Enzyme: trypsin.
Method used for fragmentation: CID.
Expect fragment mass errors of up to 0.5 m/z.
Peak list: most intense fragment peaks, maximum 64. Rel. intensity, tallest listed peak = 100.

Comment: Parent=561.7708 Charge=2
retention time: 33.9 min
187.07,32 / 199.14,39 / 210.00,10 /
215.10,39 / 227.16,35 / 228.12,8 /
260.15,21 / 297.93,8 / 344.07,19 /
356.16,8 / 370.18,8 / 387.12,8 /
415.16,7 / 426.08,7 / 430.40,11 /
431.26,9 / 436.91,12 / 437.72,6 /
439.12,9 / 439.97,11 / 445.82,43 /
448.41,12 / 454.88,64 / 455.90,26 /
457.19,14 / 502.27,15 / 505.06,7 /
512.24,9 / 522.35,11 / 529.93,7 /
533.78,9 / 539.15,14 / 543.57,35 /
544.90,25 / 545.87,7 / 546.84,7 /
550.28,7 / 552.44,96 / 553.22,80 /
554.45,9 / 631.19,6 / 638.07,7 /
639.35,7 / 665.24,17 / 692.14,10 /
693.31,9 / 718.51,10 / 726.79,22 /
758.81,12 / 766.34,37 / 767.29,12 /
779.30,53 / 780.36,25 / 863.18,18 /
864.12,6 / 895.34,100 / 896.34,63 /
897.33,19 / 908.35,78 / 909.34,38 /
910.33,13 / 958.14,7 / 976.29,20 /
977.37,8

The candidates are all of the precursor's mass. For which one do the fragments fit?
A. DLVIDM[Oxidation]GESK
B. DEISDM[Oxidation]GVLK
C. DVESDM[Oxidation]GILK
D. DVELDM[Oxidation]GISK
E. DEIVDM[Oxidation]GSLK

Option C.

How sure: 0.98
Marked peaks: a2 = 187.07, b2 = 215.10, y2 = 260.15, b3 = 344.07, y3-NH3 = 356.16, y8²⁺ = 454.88, p-H2O²⁺ = 552.44, y7 = 779.30, y7+i = 780.36, b8 = 863.18, b8+i = 864.12, y8 = 908.35, y8+i = 909.34, b9 = 976.29, b9+i = 977.37